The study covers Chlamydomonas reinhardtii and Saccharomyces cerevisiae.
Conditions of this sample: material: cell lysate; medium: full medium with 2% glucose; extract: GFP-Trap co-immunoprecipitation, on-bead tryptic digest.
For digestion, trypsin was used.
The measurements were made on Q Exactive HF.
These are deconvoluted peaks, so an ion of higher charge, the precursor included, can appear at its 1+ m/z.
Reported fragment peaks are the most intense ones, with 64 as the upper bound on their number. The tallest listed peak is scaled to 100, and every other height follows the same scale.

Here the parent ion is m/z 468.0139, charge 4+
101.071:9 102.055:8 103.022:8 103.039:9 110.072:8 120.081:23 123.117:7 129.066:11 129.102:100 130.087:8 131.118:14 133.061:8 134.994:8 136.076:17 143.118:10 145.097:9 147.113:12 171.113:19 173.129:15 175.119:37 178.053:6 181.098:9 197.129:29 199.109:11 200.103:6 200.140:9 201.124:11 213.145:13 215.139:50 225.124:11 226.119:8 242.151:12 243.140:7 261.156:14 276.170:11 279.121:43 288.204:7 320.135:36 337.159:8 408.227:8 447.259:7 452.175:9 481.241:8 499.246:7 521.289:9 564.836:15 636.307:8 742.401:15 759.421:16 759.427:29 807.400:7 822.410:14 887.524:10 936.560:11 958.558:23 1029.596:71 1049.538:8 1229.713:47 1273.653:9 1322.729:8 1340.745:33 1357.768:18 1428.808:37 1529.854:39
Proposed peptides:
* ELPTAQTVAAKPSPFRR (firm, 99%)
Modified residues: none; Elemental formula: C83H137N25O24; Error: -0.2 ppm; Matched intensity: 52%; Cleavages seen: 10 of 16; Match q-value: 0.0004; Protein: Low-affinity phosphate transporter PHO90 (PHO90, P39535); Order not shown by the fragments: E1-P3, P12-R16
Explained peaks:
- 175.119: y1
- 759.427: y6
- 887.524: y7
- 958.558: y8
- 1029.596: y9
- 564.836: y10²⁺
- 1229.713: y11
- 1357.768: y12
- 1428.808: y13
- 1529.854: y14
- 742.401: y6-NH3
- 1340.745: y12-NH3
- 225.124: b2-H2O
- 102.055: a1
- 215.139: a2
- 143.118: VA-CO internal
- 171.113: VA internal
- 173.129: TV-CO internal
- 181.098: PT-H2O internal
- 199.109: PT internal
- 200.103: AQ internal
- 200.140: AK internal
- 201.124: TV internal
- 242.151: VAA internal
- 101.071: imm(Q)
- 120.081: imm(F)